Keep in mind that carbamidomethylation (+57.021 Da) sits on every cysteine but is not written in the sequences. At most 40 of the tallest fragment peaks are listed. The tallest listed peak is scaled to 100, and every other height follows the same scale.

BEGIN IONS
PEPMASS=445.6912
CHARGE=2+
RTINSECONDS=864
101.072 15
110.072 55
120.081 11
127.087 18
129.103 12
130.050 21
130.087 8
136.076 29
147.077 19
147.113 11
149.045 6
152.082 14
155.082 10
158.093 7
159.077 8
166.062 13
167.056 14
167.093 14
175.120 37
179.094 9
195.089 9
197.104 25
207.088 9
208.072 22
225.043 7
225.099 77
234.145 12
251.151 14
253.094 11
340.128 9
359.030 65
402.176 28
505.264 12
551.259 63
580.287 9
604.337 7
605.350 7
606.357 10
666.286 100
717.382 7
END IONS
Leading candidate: SHDGGFDR [98%]
Calculated monoisotopic mass: 889.3678 Da; Matched intensity: 52%; Cleavages seen: 4 of 7; Measured neutral mass: 889.368 Da; Residues the ladder does not order: G4-D7
Peak identities:
  110.072 immonium H
  120.081 immonium F
  158.093 y1-NH3
  175.120 y1
  197.104 a2
  207.088 b2-H2O
  225.099 b2
  253.094 HD internal
  340.128 b3
  402.176 y7²⁺
  551.259 y5
  666.286 y6

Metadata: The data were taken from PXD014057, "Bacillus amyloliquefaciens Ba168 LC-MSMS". The sample derives from Bacillus amyloliquefaciens. Conditions of this sample: strain: Ba168 (CGMCC 6462); material: culture supernatant proteins; medium: inorganic nitrogen medium (glucose, ammonium sulfate); time: 72 h; extract: ammonium sulfate precipitate, tryptic digest. Proteolysis: trypsin. The mass spectrometer was Q Exactive.